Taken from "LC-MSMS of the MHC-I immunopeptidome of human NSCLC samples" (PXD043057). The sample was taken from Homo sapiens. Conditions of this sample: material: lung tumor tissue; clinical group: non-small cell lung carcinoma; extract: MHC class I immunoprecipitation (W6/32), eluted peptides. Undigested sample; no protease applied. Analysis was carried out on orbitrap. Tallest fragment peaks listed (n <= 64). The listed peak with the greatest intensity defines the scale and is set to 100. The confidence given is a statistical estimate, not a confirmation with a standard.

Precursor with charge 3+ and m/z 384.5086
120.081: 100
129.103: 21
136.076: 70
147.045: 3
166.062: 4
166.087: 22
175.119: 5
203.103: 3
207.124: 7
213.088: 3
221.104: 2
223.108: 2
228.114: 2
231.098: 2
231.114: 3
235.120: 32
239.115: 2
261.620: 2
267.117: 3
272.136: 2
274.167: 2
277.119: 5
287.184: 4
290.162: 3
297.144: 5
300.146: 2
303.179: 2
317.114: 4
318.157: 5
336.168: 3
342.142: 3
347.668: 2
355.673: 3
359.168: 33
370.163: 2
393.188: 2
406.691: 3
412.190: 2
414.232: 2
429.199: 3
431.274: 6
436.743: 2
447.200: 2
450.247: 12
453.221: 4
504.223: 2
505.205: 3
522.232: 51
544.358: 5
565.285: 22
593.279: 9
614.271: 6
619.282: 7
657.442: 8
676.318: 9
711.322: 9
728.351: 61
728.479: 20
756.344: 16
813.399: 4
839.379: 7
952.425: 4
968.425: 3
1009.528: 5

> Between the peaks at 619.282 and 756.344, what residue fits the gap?
Measured gap 137.062 versus residue mass 137.059: a match to histidine (H).

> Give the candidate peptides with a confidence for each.
1. YSRDPHTEF 0.99

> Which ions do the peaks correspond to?
120.081 Imm-F
136.076 Imm-Y
728.351 a6
522.232 b4
359.168 int SRD
235.120 int PH
166.087 y1
756.344 b6
839.379 b7-H2O
619.282 b5
207.124 int PH-CO
318.157 int PHT-H2O
277.119 y2-H2O
336.168 int PHT
213.088 int DP
203.103 int TE-CO
968.425 b8-H2O
429.199 b7^2
505.205 b4-NH3
221.104 int HT-H2O
239.115 int HT
223.108 a2
370.163 b6-NH3^2
231.098 int TE
272.136 int RD
261.620 b4^2
504.223 b4-H2O